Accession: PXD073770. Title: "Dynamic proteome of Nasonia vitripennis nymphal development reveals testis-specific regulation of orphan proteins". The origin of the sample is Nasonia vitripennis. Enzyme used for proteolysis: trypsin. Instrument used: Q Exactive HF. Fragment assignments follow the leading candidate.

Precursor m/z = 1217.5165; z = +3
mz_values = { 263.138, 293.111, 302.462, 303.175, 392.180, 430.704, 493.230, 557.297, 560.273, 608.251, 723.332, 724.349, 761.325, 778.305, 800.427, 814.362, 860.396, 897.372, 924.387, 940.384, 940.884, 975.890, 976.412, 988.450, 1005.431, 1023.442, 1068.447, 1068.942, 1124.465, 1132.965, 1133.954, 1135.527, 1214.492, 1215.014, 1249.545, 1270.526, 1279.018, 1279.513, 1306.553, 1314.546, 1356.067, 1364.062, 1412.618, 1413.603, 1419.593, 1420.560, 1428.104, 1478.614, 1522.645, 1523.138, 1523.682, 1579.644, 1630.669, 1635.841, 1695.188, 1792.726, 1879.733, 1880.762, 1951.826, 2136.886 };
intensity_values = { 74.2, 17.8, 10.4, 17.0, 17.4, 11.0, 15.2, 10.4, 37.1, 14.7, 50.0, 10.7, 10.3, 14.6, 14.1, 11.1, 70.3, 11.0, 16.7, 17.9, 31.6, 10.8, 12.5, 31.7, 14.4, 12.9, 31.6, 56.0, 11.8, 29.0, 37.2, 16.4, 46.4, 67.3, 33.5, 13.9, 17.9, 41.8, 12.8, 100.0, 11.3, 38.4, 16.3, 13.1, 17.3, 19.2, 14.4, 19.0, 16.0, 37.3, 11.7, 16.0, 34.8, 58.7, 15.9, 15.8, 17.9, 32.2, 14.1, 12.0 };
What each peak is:
m/z 303.175: y3
m/z 560.273: y5
m/z 723.332: y6
m/z 860.396: y7
m/z 430.704: y7(2+)
m/z 988.450: y8
m/z 1135.527: y9
m/z 1249.545: y10
m/z 1412.618: y11
m/z 1792.726: y14
m/z 1879.733: y15
m/z 940.384: y15(2+)
m/z 975.890: y16(2+)
m/z 1068.447: y19(2+)
m/z 1132.965: y20(2+)
m/z 1214.492: y21(2+)
m/z 1279.018: y22(2+)
m/z 1314.546: y23(2+)
m/z 1364.062: y24(2+)
m/z 1428.104: y25(2+)
m/z 1478.614: y26(2+)
m/z 1579.644: y28(2+)
m/z 263.138: b2
m/z 392.180: b3
m/z 493.230: b4
m/z 608.251: b5
m/z 924.387: b8
m/z 1023.442: b9
m/z 1124.465: y20-NH3(2+)
m/z 1270.526: y22-NH3(2+)
m/z 1419.593: y25-NH3(2+)
m/z 778.305: b7-H2O
m/z 1005.431: b9-H2O
m/z 293.111: int(YE)
m/z 940.884: y15(2+)+i
m/z 1068.942: y19(2+)+i
m/z 1279.513: y22(2+)+i
Proposed peptides:
- VYETDSTQVAEYEGGAASGC[Carbamidomethyl]YYNFQHYQEGAR, 0.99
Modifications: carbamidomethylation on C20
Elemental formula: C158H220N42O57S
Cleavages seen: 23 of 31
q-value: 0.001
Specificity: one end was not made by the enzyme